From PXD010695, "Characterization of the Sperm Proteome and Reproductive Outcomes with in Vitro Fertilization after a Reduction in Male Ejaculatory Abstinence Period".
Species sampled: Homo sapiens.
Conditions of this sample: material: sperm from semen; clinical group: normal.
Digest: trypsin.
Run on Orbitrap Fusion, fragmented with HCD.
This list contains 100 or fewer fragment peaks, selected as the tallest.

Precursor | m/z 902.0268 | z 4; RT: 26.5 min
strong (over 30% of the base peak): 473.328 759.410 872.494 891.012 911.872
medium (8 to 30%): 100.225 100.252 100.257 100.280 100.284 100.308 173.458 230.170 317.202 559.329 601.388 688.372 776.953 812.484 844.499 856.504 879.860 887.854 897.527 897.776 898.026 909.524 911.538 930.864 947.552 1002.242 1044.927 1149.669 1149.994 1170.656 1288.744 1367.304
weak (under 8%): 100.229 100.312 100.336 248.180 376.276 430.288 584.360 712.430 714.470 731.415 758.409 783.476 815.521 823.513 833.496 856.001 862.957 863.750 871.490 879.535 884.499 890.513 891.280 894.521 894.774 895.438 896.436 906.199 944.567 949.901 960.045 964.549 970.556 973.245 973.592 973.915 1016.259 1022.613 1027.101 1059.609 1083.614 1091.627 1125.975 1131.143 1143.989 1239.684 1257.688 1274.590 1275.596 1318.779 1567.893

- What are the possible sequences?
  (+229.16)-SLEEAIPPK(+229.16)EIDIPK(+229.16)SPEETIQPK(+229.16)
Chance of being right: 0.99
Other possibilities: none found

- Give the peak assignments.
  y18(3+)	911.872
b6	872.494
b5	759.410
b12(2+)	891.012
y2	473.328
y11(2+)	856.504
precursor-NH3(4+)	897.776
cleaved tag	230.170
precursor-NH3(4+)+i	898.026
b22(3+)	1044.927
b4	688.372
precursor-H2O(4+)	897.527
b13(2+)	947.552
y18(2+)	1367.304
y8	1170.656
int PPK(+229.16)EID	909.524
y3	601.388
b16(3+)	812.484
b10(2+)	776.953
b19(3+)	930.864
b3	559.329
b21(3+)	1002.242
b18(3+)	887.854
b1	317.202
a6	844.499
y17(2+)	1318.779
b9(2+)	712.430
y4	714.470
y5	815.521
y6	944.567
y13(2+)	970.556
y15(2+)	1091.627
y14(2+)	1027.101
y3-NH3	584.360
b15(3+)	783.476
y1	376.276
b20(3+)	964.549
b2	430.288
y9	1257.688
a5	731.415
y21(3+)	1016.259
y20(3+)	973.245
b11(2+)	833.496
y9-H2O	1239.684

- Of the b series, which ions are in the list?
  b1, b2, b3, b4, b5, b6, b9, b10, b11, b12, b13, b15, b16, b18, b19, b20, b21 and b22.

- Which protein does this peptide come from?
  Thioredoxin domain-containing protein 2 (TXNDC2, Q86VQ3), residues 392 to 415.

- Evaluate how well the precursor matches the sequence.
  The m/z calculates to 902.0269, so the error is -0.2 ppm.